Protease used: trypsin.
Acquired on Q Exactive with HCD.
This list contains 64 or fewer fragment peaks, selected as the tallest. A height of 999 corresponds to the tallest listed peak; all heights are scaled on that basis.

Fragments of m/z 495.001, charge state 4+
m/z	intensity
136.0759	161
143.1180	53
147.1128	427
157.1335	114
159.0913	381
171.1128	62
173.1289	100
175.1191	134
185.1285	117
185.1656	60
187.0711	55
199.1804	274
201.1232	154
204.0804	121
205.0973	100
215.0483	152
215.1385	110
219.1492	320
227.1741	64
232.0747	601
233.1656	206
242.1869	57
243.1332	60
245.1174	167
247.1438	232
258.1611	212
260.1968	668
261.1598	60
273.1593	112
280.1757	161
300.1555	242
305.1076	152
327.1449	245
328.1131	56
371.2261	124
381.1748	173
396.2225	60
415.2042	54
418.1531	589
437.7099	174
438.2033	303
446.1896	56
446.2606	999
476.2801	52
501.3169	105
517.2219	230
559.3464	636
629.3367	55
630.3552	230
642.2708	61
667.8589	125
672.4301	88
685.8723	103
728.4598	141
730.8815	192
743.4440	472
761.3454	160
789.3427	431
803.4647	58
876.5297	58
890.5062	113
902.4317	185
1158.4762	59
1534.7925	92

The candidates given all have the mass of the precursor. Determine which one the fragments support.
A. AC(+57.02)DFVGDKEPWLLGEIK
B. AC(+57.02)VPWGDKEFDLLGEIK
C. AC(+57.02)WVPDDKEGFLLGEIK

C.

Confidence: almost certain
Identified fragments:
| m/z | ion |
|---|---|
| 147.1128 | y1 |
| 260.1968 | y2 |
| 446.2606 | y4 |
| 559.3464 | y5 |
| 280.1757 | y5^2+ |
| 672.4301 | y6 |
| 730.8815 | y13^2+ |
| 232.0747 | b2 |
| 418.1531 | b3 |
| 517.2219 | b4 |
| 1158.4762 | b10 |
| 242.1869 | y2-18 |
| 371.2261 | y3-18 |
| 204.0804 | a2 |
| 143.1180 | int LG-28 |
| 171.1128 | int LG |
| 187.0711 | int EG |
| 199.1804 | int LL-28 |
| 205.0973 | int GF |
| 215.1385 | int EI-28 |
| 227.1741 | int LL |
| 233.1656 | int FL-28 |
| 243.1332 | int EI |
| 261.1598 | int FL |
| 300.1555 | int LGE |
| 328.1131 | int PDD |
| 642.2708 | int PDDKEG |
| 159.0913 | imm W |